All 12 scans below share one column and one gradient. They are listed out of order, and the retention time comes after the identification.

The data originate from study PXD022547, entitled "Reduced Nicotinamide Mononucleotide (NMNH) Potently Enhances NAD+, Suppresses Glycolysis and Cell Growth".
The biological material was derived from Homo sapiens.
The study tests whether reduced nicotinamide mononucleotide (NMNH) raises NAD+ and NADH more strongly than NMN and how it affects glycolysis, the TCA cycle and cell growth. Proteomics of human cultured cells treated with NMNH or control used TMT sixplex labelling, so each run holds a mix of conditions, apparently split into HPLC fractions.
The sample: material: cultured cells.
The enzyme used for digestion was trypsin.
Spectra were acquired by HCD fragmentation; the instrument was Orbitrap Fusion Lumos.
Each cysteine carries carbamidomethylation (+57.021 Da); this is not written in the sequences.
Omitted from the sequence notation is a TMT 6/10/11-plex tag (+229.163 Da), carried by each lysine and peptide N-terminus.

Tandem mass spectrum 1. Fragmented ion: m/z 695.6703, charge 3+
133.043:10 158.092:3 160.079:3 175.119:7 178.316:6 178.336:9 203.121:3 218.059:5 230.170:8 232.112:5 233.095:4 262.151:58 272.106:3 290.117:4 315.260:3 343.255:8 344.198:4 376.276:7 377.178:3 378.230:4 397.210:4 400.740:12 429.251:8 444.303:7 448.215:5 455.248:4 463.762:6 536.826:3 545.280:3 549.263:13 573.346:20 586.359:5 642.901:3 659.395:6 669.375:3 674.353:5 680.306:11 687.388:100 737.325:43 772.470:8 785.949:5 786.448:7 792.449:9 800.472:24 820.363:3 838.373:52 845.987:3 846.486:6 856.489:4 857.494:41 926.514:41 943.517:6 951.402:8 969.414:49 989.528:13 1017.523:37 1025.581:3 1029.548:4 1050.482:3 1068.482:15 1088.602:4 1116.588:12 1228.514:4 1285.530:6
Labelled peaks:
- y1, 175.119
- y2, 262.151
- y3, 377.178
- y4, 448.215
- y5, 549.263
- y6, 680.306
- y7, 737.325
- y8, 838.373
- y9, 969.414
- y10, 1068.482
- y11, 1228.514
- y12, 1285.530
- b1, 343.255
- b2, 444.303
- b3, 573.346
- b4, 687.388
- b5, 800.472
- b6, 857.494
- b7, 1017.523
- b8, 1116.588
- y1-NH3, 158.092
- y8-H2O, 820.363
- y9-H2O, 951.402
- b4-H2O, 669.375
- a1, 315.260
- a4, 659.395
- a7, 989.528
- a8, 1088.602
- internal GC, 218.059
- internal MT, 233.095
- internal MTG-H2O, 272.106
- internal MTG, 290.117
- imm. C(cam), 133.043
- whole tag, 230.170
Suggested sequence: ITENIGCVMTGMTADSR
Estimated confidence: 99%
Not ruled out: none found
Recorded at 71.4 min

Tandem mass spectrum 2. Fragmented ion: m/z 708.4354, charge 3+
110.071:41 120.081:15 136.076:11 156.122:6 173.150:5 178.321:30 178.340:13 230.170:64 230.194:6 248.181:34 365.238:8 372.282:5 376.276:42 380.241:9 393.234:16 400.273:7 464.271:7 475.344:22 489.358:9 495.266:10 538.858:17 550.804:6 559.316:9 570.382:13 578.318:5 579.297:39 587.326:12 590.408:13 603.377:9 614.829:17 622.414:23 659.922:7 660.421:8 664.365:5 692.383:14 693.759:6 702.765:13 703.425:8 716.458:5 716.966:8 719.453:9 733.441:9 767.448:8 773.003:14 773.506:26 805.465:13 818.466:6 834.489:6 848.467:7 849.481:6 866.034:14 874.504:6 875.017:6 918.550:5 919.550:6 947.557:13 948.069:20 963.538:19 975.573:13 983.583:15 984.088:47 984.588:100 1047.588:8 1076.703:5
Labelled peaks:
- y1, 376.276
- y2, 489.358
- y3, 590.408
- y4, 719.453
- y5, 1076.703
- y5++, 538.858
- y6++, 603.377
- y7++, 659.922
- y8++, 716.458
- y9++, 773.003
- y11++, 866.034
- b1, 393.234
- b2, 464.271
- b3, 579.297
- b4, 692.383
- b5, 805.465
- b6, 918.550
- b7, 1047.588
- b9++, 767.448
- b11++, 874.504
- a1, 365.238
- prec-NH3+++, 702.765
- imm. Y, 136.076
- whole tag, 230.170
- y7++ iso1, 660.421
- y8++ iso1, 716.966
Suggested sequence: YADLLLEKETLK
Estimated confidence: 99%
Not ruled out: none found
Recorded at 72.7 min

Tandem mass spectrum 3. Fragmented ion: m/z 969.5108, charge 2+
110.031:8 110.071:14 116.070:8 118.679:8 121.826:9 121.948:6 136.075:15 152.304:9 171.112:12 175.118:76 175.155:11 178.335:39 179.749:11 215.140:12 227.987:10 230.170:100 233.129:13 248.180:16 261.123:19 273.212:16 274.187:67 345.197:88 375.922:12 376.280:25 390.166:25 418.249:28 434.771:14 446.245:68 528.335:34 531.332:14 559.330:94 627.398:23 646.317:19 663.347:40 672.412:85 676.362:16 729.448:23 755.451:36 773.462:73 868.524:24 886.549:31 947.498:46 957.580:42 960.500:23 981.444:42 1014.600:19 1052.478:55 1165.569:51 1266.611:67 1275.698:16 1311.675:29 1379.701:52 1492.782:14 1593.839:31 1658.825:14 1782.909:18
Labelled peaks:
- y1, 175.118
- y2, 274.187
- y5, 663.347
- y8, 981.444
- y9, 1052.478
- y10, 1165.569
- y11, 1266.611
- y12, 1379.701
- y13, 1492.782
- y14, 1593.839
- b1, 345.197
- b2, 446.245
- b3, 559.330
- b4, 672.412
- b5, 773.462
- b6, 886.549
- b7, 957.580
- b8, 1014.600
- b10, 1275.698
- y5-NH3, 646.317
- b5-H2O, 755.451
- b6-H2O, 868.524
- a2, 418.249
- a3, 531.332
- prec-H2O++, 960.500
- internal TL, 215.140
- internal PY-CO, 233.129
- internal PY, 261.123
- internal PYE, 390.166
- imm. Y, 136.075
- whole tag, 230.170
Suggested sequence: DTLLTLAGCTPYEVR
Estimated confidence: 99%
Not ruled out: none found
Recorded at 76.7 min

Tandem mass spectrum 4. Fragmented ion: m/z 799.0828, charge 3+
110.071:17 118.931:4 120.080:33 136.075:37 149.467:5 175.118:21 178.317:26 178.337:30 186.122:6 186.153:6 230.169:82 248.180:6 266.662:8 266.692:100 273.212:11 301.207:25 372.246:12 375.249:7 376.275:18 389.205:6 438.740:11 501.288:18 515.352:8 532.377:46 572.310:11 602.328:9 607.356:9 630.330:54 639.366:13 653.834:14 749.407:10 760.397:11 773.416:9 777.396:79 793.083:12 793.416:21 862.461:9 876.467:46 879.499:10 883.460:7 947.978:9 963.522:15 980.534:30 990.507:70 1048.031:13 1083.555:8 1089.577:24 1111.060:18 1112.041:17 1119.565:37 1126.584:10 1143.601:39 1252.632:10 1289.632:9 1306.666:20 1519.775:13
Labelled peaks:
- y1, 175.118
- y2, 532.377
- y2++, 266.692
- y5, 879.499
- y6, 980.534
- y7, 1143.601
- y7++, 572.310
- y8, 1306.666
- y8++, 653.834
- y10, 1519.775
- y10++, 760.397
- y12++, 883.460
- y13++, 947.978
- y15++, 1048.031
- b1, 301.207
- b2, 372.246
- b3, 501.288
- b4, 630.330
- b5, 777.396
- b6, 876.467
- b7, 990.507
- b8, 1089.577
- b9, 1252.632
- b15++, 1111.060
- y2-NH3, 515.352
- y5-NH3, 862.461
- y6-NH3, 963.522
- y7-NH3, 1126.584
- y8-NH3, 1289.632
- a1, 273.212
- a5, 749.407
- prec-H2O+++, 793.083
- prec-NH3+++, 793.416
- imm. F, 120.080
- imm. Y, 136.075
- whole tag, 230.169
Suggested sequence: AAEEFVNVYYTTMDKR
Estimated confidence: 99%
Not ruled out: none found
Recorded at 72.1 min

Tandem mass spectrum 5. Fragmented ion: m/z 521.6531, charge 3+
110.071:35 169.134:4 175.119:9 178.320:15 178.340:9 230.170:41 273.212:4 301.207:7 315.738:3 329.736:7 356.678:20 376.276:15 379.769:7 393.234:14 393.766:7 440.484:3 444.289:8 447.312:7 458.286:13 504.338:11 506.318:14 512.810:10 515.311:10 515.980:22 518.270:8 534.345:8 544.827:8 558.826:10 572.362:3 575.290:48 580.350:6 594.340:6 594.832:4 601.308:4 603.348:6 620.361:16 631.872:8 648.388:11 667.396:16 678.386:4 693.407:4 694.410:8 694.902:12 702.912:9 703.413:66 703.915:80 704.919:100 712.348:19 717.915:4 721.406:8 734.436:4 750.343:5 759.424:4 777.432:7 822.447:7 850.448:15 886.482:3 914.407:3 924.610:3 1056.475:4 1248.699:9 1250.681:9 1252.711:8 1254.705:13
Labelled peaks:
- y1, 376.276
- y2, 447.312
- y3, 534.345
- y4, 648.388
- y5, 777.432
- y7++, 631.872
- b1, 301.207
- b2++, 329.736
- b3++, 393.766
- b4++, 458.286
- b5++, 515.311
- b6++, 558.826
- b7++, 594.340
- y5-H2O, 759.424
- a1, 273.212
- prec-NH3+++, 515.980
- whole tag, 230.170
Suggested sequence: AKQENSAK
Estimated confidence: 99%
Not ruled out: none found
Recorded at 21.0 min

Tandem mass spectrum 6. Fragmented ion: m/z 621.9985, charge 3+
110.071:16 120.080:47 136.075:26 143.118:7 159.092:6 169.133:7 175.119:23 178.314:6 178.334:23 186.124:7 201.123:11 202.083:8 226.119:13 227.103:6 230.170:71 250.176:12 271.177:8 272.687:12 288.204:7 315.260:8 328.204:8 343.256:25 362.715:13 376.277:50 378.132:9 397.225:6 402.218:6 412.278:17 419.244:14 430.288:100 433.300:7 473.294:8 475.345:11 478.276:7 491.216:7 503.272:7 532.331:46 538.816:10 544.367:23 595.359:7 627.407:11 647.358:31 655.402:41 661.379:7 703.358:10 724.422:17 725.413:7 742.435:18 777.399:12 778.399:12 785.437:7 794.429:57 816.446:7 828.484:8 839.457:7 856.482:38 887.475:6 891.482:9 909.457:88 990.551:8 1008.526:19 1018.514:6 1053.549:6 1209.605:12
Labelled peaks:
- y1, 175.119
- y2, 288.204
- y3, 419.244
- y4, 532.331
- y5, 647.358
- y6, 794.429
- y7, 909.457
- y8, 1008.526
- y10, 1209.605
- b1, 343.256
- b2, 430.288
- b4, 655.402
- b5, 742.435
- b6, 856.482
- y2-NH3, 271.177
- y3-NH3, 402.218
- y6-NH3, 777.399
- b2-H2O, 412.278
- b5-H2O, 724.422
- b5-NH3, 725.413
- b6-NH3, 839.457
- b8-NH3, 1053.549
- a1, 315.260
- a4, 627.407
- a6, 828.484
- internal SN, 202.083
- internal PQ, 226.119
- internal DFD, 378.132
- internal DFDL, 491.216
- imm. F, 120.080
- whole tag, 230.170
- y6-NH3 iso1, 778.399
Suggested sequence: ISPQSNVDFDLMLR
Estimated confidence: 99%
Not ruled out: none found
Recorded at 79.9 min

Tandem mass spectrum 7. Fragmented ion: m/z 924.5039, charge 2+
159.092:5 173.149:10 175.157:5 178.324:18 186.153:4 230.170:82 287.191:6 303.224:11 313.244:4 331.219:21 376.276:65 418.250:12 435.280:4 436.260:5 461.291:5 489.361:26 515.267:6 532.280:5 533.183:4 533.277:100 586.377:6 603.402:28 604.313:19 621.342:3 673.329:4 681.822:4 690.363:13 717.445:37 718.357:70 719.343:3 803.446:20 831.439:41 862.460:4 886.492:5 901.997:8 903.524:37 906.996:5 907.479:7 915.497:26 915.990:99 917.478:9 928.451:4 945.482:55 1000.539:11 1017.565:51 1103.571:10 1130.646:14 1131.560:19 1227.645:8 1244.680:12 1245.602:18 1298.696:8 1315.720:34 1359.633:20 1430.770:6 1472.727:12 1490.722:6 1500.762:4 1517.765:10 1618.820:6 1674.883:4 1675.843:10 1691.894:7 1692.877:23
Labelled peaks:
- y1, 376.276
- y2, 489.361
- y3, 603.402
- y4, 717.445
- y5, 903.524
- y6, 1017.565
- y7, 1130.646
- y8, 1244.680
- y9, 1315.720
- y10, 1430.770
- b1, 331.219
- b2, 418.250
- b3, 533.277
- b4, 604.313
- b5, 718.357
- b6, 831.439
- b7, 945.482
- b8, 1131.560
- b9, 1245.602
- b10, 1359.633
- b11, 1472.727
- y3-NH3, 586.377
- y5-NH3, 886.492
- y6-NH3, 1000.539
- y9-NH3, 1298.696
- y11-NH3, 1500.762
- b3-H2O, 515.267
- b7-NH3, 928.451
- a1, 303.224
- a5, 690.363
- a6, 803.446
- a8, 1103.571
- prec-H2O++, 915.497
- prec-NH3++, 915.990
- imm. W, 159.092
- whole tag, 230.170
Suggested sequence: TSDANINWNNLK
Estimated confidence: 99%
Not ruled out: none found
Recorded at 58.9 min

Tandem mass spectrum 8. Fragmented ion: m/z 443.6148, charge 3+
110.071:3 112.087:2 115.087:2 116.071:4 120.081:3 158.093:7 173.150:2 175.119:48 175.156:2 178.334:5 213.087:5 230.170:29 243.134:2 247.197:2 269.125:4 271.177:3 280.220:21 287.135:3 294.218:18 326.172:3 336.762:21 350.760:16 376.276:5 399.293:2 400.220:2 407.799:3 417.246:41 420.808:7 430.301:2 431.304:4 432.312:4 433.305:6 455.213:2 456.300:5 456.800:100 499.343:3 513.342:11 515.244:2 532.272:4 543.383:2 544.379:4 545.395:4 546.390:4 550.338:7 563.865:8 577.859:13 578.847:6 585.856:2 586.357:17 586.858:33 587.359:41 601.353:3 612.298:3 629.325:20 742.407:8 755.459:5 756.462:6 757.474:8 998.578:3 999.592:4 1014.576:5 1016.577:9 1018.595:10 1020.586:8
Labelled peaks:
- y1, 175.119
- y3, 417.246
- y4, 532.272
- y5, 629.325
- y6, 742.407
- b1++, 294.218
- b2++, 350.760
- b4++, 456.800
- b5++, 513.342
- b6++, 577.859
- y1-NH3, 158.093
- y2-NH3, 287.135
- y3-NH3, 400.220
- y4-NH3, 515.244
- y5-NH3, 612.298
- internal PD, 213.087
- internal LE, 243.134
- internal LPD, 326.172
- internal PDLE, 455.213
- imm. R-NH3, 112.087
- whole tag, 230.170
Suggested sequence: KLPDLER
Estimated confidence: 95%
Not ruled out: none found
Recorded at 36.0 min

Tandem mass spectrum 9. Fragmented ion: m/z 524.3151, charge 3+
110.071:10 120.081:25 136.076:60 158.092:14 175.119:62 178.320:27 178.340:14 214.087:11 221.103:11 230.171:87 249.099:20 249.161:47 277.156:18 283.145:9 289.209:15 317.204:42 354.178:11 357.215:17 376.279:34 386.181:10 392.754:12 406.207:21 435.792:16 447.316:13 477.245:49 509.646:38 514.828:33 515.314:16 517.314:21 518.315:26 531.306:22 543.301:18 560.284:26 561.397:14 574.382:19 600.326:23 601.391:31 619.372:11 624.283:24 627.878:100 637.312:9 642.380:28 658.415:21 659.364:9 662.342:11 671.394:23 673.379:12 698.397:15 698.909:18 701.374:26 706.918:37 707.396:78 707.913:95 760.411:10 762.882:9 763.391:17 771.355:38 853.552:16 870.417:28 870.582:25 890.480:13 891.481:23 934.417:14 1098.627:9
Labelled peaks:
- y1, 175.119
- y5, 870.582
- y5++, 435.792
- y7++, 514.828
- y9++, 627.878
- b1, 317.204
- b3, 543.301
- b4, 600.326
- b5, 701.374
- b8++, 642.380
- b9++, 698.909
- y1-NH3, 158.092
- y5-NH3, 853.552
- y9-NH3++, 619.372
- a1, 289.209
- a3, 515.314
- a5, 673.379
- prec-H2O+++, 518.315
- whole tag, 230.171
Suggested sequence: SPEGTPQKIR
Estimated confidence: 99%
Not ruled out: none found
Recorded at 26.7 min

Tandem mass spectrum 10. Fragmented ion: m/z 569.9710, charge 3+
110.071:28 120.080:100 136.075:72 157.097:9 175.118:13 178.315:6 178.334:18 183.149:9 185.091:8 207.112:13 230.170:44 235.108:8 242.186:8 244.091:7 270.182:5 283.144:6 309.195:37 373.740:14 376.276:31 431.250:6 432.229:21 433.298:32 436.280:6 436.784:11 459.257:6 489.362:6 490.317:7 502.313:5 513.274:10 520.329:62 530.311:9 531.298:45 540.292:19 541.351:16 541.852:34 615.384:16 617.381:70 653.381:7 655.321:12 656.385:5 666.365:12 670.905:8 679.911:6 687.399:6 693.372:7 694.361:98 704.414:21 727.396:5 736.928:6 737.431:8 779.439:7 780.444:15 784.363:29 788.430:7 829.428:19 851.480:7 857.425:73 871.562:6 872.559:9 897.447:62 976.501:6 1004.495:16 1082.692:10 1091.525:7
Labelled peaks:
- y1, 376.276
- y2, 433.298
- y3, 520.329
- y4, 617.381
- y4++, 309.195
- y5, 704.414
- y6, 851.480
- b2, 432.229
- b3, 531.298
- b4, 694.361
- b5, 857.425
- b6, 1004.495
- b7, 1091.525
- y3-H2O, 502.313
- a4, 666.365
- a5, 829.428
- a6, 976.501
- internal SP-CO, 157.097
- internal SP, 185.091
- internal FS-CO, 207.112
- internal FS, 235.108
- imm. F, 120.080
- imm. Y, 136.075
- whole tag, 230.170
Suggested sequence: SDVYYFSPSGK
Estimated confidence: 99%
Not ruled out: none found
Recorded at 57.5 min

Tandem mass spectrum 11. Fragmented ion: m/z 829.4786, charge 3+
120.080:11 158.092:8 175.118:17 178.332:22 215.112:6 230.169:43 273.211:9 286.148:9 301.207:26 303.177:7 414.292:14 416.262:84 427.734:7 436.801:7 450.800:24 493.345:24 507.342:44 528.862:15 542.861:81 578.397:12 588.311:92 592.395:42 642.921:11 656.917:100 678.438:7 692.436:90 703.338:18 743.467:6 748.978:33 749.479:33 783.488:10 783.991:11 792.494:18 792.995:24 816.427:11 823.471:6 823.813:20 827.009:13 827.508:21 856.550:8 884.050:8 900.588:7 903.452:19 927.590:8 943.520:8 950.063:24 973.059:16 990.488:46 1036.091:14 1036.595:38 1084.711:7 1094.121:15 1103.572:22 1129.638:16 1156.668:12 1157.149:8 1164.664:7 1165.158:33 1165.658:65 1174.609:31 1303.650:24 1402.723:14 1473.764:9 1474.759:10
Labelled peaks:
- y1, 175.118
- y3, 303.177
- y4, 416.262
- y6, 588.311
- y7, 703.338
- y8, 816.427
- y9, 903.452
- y10, 990.488
- y11, 1103.572
- y12, 1174.609
- y13, 1303.650
- y14, 1402.723
- y15, 1473.764
- b1, 301.207
- b2, 414.292
- b4, 900.588
- b4++, 450.800
- b5++, 507.342
- b6, 1084.711
- b6++, 542.861
- b7++, 592.395
- b8++, 656.917
- b9++, 692.436
- b10++, 748.978
- b11++, 792.494
- b14++, 950.063
- b16++, 1036.091
- b19++, 1156.668
- y1-NH3, 158.092
- y2-NH3, 215.112
- y3-NH3, 286.148
- b11-H2O++, 783.488
- b12-H2O++, 827.009
- a1, 273.211
- prec-H2O+++, 823.471
- prec-NH3+++, 823.813
- whole tag, 230.169
- b10++ iso1, 749.479
- b11-H2O++ iso1, 783.991
- b11++ iso1, 792.995
- b12-H2O++ iso1, 827.508
- y15 iso1, 1474.759
Suggested sequence: AIEKLAVEALSSLDGDLAGR
Estimated confidence: 99%
Not ruled out: none found
Recorded at 104.1 min

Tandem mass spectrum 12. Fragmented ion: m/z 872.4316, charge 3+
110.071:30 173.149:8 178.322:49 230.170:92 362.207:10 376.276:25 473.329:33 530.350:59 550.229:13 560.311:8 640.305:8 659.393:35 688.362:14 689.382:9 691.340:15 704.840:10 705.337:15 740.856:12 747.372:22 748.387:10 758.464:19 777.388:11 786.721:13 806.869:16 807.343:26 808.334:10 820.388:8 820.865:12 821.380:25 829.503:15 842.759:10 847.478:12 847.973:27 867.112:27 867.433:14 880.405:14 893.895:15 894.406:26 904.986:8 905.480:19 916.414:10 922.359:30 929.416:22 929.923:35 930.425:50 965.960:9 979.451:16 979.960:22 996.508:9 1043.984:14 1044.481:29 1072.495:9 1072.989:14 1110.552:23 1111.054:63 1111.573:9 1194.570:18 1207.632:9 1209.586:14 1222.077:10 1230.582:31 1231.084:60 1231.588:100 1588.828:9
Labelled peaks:
- y1, 376.276
- y2, 473.329
- y3, 530.350
- y4, 659.393
- y5, 758.464
- y6, 829.503
- y9, 1207.632
- y11++, 847.478
- y12++, 904.986
- b2, 550.229
- b5, 807.343
- b6, 922.359
- b7++, 640.305
- b8++, 704.840
- b11++, 893.895
- b12++, 929.416
- a1, 362.207
- whole tag, 230.170
- b8++ iso1, 705.337
- b12++ iso1, 929.923
- b12++ iso2, 930.425
Suggested sequence: CCAADDKEACFAVEGPK
Estimated confidence: 99%
Not ruled out: none found
Recorded at 49.3 min